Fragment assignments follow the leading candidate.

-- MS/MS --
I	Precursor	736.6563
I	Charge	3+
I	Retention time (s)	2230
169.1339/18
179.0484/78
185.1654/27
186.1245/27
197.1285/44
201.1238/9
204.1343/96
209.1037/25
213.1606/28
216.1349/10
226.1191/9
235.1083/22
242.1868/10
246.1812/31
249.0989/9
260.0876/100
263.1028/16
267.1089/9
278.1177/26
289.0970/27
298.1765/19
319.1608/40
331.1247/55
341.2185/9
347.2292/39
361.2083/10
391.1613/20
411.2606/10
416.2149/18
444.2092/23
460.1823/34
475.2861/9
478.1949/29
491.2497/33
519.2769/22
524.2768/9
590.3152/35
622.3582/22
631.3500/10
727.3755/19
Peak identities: 204.1343: y2 +GK, 319.1608: y3 +D, 519.2769: y5 +TV, 590.3152: y6 +A, 727.3755: y7 +H, 260.0876: b3 +SGD, 331.1247: b4 +A, 444.2092: b5 +L, 186.1245: y2-H2O, 416.2149: a5
Peptide call: SGDALKEDDEEYEHATVDGK (0.90)
Formula: C91H138N24O40; Bond coverage: 8 of 19; Organism: Saccharomyces cerevisiae; Precursor neutral mass: 2206.947 Da; Cleavage: one end was not made by the enzyme; Stretches of unproven order: S1-D3, K6-E13, T16-V17, G19-K20

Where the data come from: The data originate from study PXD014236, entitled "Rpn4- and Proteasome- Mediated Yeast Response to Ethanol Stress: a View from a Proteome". The analysed material came from Saccharomyces cerevisiae. Experimental condition: medium: YPD. The digest was prepared with trypsin. The peptides were measured on Q Exactive HF.